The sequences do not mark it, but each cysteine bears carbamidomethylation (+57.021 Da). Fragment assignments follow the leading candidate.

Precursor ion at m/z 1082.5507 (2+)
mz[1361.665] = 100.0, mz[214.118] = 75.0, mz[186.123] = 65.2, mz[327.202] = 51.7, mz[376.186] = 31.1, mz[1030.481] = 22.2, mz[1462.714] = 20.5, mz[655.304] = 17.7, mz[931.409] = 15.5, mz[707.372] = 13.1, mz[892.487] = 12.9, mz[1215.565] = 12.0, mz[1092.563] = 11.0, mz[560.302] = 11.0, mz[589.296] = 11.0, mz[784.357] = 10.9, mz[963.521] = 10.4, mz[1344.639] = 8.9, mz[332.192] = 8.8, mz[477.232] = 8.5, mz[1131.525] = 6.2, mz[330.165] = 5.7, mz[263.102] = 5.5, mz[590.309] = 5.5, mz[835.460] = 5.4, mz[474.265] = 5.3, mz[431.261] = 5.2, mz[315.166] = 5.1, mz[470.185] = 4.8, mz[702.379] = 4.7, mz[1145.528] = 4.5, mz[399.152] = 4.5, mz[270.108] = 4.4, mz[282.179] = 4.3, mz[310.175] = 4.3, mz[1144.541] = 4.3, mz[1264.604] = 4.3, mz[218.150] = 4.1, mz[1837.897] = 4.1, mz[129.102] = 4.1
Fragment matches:
mz,ion
218.150,y2
332.192,y3
431.261,y4
560.302,y5
707.372,y6
835.460,y7
892.487,y8
963.521,y9
1092.563,y10
1264.604,y12
1361.665,y13
1462.714,y14
1837.897,y17
214.118,b2
327.202,b3
474.265,b4
589.296,b5
702.379,b6
129.102,y1-H2O
315.166,y3-NH3
1344.639,y13-NH3
310.175,b3-NH3
186.123,a2
263.102,FD internal
270.108,PGD internal
330.165,DIT internal
376.186,IFD internal
399.152,PGDE internal
470.185,PGDEA internal
477.232,FDIT internal
Top candidate: NVIFDITPGDEAGKFEVNAK (near certain)
Modifications: none
Explained intensity: 83%
Bond coverage: 16 of 19
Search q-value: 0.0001
Observed mass: 2163.087 Da

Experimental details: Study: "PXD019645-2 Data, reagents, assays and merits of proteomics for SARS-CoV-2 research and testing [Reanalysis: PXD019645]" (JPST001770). Enzyme used for proteolysis: trypsin. Instrument: Orbitrap Fusion Lumos.